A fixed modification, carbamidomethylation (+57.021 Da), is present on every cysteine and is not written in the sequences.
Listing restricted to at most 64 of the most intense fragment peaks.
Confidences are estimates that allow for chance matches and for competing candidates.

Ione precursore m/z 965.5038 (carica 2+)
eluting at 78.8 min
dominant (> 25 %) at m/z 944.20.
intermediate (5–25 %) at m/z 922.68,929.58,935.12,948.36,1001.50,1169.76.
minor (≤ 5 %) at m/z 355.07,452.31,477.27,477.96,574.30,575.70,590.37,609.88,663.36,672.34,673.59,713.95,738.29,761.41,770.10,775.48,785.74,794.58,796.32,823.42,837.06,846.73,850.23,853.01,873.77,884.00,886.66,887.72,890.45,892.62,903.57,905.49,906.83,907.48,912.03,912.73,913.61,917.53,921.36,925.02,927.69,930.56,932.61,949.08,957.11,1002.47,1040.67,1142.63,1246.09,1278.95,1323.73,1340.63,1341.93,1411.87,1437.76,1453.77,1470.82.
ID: TIEVSAERDPAK(carb)LSWGK [40%] / something unlisted [60%]
Observed mass: 1928.993 Da
Ions assigned:
- y6, 761.41
- y8, 929.58
- b8, 886.66
- b9, 1001.50
- b11, 1169.76
- b12, 1340.63
- b13, 1453.77
- b12-NH3, 1323.73
- b8 13C, 887.72
- y8 13C, 930.56
- b9 13C, 1002.47

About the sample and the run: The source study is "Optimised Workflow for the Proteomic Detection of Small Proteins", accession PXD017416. The sample was taken from Bacillus subtilis subsp. subtilis str. 168. Experimental condition: strain: 168 trp+; material: cells; extract: Lys-C digest; method: LTQ Orbitrap Elite, CID. MS2 fragmentation method: CID. Fragment m/z values are accurate only to about 0.5.